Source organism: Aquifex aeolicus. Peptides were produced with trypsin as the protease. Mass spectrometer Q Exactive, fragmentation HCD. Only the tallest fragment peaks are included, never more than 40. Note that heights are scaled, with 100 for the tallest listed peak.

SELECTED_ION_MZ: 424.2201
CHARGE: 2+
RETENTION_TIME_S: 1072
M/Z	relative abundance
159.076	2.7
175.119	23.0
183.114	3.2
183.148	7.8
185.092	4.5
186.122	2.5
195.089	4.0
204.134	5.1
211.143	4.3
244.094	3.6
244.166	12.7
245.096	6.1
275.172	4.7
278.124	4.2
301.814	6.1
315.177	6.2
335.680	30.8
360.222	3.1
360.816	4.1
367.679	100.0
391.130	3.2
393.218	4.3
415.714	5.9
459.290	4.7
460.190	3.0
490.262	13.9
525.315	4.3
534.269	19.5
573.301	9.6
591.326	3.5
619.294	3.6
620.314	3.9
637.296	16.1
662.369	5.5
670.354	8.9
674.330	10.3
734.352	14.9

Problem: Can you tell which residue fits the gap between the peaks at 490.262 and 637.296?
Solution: The spacing of 147.034 matches methionine (M) with oxidation, whose residue mass is 147.035.

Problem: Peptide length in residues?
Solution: 8 residues in total.

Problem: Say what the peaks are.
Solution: 204.134 (y2) | 275.172 (y3) | 490.262 (y5) | 637.296 (y6) | 734.352 (y7) | 367.679 (y7 2+) | 211.143 (b2) | 186.122 (y2-H2O) | 573.301 (y6-CH4SO) | 619.294 (y6-H2O) | 670.354 (y7-CH4SO) | 335.680 (y7-CH4SO 2+) | 183.148 (a2) | 415.714 (prec-NH3 2+) | 245.096 (internal-PM[Oxidation]) | 460.190 (internal-PM[Oxidation]SQ)

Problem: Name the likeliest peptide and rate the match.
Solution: LPM[Oxidation]SQAGK
Estimated probability: 0.99

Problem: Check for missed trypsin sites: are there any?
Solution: No missed sites.

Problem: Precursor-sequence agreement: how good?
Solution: m/z calculated: 424.2207. Resulting error: -1.5 ppm.

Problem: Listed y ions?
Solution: y2, y3, y5, y6 and y7.